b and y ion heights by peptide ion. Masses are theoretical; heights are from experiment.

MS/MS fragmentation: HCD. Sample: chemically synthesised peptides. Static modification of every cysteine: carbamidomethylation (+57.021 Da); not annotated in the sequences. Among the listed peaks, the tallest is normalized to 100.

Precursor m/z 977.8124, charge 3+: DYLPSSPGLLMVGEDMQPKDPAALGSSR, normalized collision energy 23
175.119	2	y1
262.151	1	y2
279.098	67	b2
392.182	18	b3
406.204	2	y4
519.289	2	y5
549.799	5	y11²⁺
663.298	4	b6
679.348	3	y13²⁺
736.862	2	y14²⁺
758.416	24	y8
829.894	13	y16²⁺
873.442	11	y9
879.428	9	y17²⁺
944.948	13	y18²⁺
1001.490	13	y19²⁺
1058.032	2	y20²⁺
1086.543	5	y21²⁺
1098.590	9	y11
1135.069	63	y22²⁺
1171.556	2	b22²⁺
1178.585	12	y23²⁺
1222.101	9	y24²⁺
1270.628	100	y25²⁺
1327.170	2	y26²⁺
1357.689	3	y13
1472.716	1	y14
1658.780	2	y16

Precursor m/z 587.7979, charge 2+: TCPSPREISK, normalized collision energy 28
234.145	4	y2
262.086	45	b2
347.229	1	y3
359.138	1	b3
446.170	1	b4
457.259	53	y8²⁺
514.745	1	b9²⁺
537.274	12	y9²⁺
729.425	6	y6
816.457	3	y7
828.367	2	b7
913.510	100	y8
941.451	4	b8
1028.483	3	b9

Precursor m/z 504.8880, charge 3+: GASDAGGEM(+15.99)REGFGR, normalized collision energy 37
129.066	60	b2
175.119	57	y1
216.098	20	b3
283.140	15	y5²⁺
361.191	9	y6²⁺
434.708	25	y7²⁺
436.230	48	y4
527.740	18	y9²⁺
556.251	100	y10²⁺
565.273	41	y5
591.770	84	y11²⁺
649.283	23	y12²⁺
692.799	14	y13²⁺

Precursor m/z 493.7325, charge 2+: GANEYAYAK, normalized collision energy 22
129.066	43	b2
147.113	16	y1
218.150	23	y2
243.109	17	b3
308.160	1	y5²⁺
372.151	18	b4
372.682	1	y6²⁺
381.213	25	y3
429.703	100	y7²⁺
452.250	42	y4
465.222	9	y8²⁺
535.215	5	b5
606.252	5	b6
615.314	91	y5
744.356	48	y6
769.315	3	b7
840.352	5	b8
858.399	76	y7

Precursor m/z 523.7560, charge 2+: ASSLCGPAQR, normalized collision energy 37
159.076	7	b2
175.119	13	y1
246.108	6	b3
303.178	4	y2
344.663	10	y6²⁺
359.193	2	b4
374.215	2	y3
401.205	1	y7²⁺
471.267	24	y4
528.289	79	y5
688.320	100	y6
801.404	18	y7
888.436	17	y8
975.468	3	y9